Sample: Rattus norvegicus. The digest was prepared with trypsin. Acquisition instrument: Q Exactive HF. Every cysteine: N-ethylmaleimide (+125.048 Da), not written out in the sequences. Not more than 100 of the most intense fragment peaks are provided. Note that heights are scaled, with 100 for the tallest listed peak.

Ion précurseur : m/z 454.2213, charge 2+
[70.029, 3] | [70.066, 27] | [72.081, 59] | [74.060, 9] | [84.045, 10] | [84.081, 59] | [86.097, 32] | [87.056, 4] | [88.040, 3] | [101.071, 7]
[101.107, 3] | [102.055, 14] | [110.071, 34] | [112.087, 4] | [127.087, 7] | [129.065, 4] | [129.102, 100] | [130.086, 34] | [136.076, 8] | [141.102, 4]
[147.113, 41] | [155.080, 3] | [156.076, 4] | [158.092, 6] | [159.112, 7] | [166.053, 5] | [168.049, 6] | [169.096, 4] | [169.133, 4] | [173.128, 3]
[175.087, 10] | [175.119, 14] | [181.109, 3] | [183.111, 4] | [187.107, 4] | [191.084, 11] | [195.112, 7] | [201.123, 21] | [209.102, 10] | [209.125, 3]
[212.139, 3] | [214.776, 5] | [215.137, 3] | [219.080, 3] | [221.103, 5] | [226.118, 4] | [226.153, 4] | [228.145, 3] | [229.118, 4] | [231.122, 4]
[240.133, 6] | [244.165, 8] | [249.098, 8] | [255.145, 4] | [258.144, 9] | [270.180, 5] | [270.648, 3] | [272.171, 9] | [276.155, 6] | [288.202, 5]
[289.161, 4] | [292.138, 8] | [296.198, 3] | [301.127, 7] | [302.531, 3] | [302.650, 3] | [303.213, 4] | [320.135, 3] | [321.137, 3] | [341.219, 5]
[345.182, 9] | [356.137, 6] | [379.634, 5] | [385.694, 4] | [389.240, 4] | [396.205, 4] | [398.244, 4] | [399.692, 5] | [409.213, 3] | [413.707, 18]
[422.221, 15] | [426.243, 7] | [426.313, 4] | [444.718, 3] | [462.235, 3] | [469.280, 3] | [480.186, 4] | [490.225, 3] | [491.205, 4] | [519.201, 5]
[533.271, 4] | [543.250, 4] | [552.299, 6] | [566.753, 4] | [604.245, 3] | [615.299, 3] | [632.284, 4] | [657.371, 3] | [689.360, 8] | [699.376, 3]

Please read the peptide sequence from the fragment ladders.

For the precursor at m/z 454.2213 in charge state 2+, the neutral mass is 906.428 Da.

The y series is read from the C-terminus and starts from water plus a proton (19.018):
y1 147.113: +128.095 = K
y2 276.155: +129.042 = E
y3 389.240: +113.085 = L/I
y4 552.299: +163.059 = Y
y5 689.360: +137.061 = H
From: last y ion; to: whole peptide (MH+); difference: 218.08 = maybe A + M(+15.99), or M + S; order not shown

Stepping through the b ions from the N-terminus, beginning from a proton (1.007):
b2 219.080: +218.073 = maybe A + M(+15.99), or M + S; order not shown
b3 356.137: +137.057 = H
b4 519.201: +163.064 = Y
b5 632.284: +113.083 = L/I
From the final b ion to the whole peptide (MH+ minus water): 257.14 = maybe E + K, or R + T; order not shown

Reading, N- to C-terminus: [218.073]HYLEK (unresolved stretches are given as masses). L = Leu or Ile.

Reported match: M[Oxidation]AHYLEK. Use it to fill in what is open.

M[Oxidation]A weighs 218.073, for the gap of 218.073.
Its calculated mass is 906.427 Da, and the precursor gives 906.428.

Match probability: 99%
Ions assigned:
84.045 → imm. E-H2O
84.081 → imm. K-NH3
86.097 → imm. L/I
101.107 → imm. K
102.055 → imm. E
110.071 → imm. H
129.102 → y1-H2O
130.086 → y1-NH3
136.076 → imm. Y
147.113 → y1
155.080 → b2-CH4SO
191.084 → a2
219.080 → b2
258.144 → y2-H2O
276.155 → y2
292.138 → b3-CH4SO
345.182 → y5^2
356.137 → b3
389.240 → y3
422.221 → precursor-CH4SO^2
491.205 → a4
519.201 → b4
552.299 → y4
632.284 → b5
689.360 → y5